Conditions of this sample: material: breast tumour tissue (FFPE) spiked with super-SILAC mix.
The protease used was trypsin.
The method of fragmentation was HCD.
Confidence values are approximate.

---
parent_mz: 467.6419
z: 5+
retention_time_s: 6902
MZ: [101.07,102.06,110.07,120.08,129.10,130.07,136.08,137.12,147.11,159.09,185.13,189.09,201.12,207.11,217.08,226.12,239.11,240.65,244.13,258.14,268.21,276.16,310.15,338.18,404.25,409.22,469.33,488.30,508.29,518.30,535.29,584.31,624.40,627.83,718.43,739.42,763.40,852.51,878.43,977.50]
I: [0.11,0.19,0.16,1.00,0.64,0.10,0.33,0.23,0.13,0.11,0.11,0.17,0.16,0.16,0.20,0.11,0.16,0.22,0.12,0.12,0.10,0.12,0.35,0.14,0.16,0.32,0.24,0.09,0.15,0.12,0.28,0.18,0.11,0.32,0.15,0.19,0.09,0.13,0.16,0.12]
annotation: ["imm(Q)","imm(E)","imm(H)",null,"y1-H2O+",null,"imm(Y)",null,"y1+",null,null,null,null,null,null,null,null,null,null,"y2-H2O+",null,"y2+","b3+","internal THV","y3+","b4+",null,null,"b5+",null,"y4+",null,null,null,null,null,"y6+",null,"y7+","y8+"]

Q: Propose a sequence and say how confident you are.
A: ATHVVQSEVDKYVDDIMKEK
Confidence in the match: 0.99

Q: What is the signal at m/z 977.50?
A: Assignment for m/z 977.50: y8+, i.e. the last 8 residues (VDDIMKEK), charge 1+.

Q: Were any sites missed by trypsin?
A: Yes; the enzyme missed 2, after K11 and K18.

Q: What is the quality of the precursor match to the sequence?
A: Referenced to the computed m/z of 467.6387, the error is +6.8 ppm.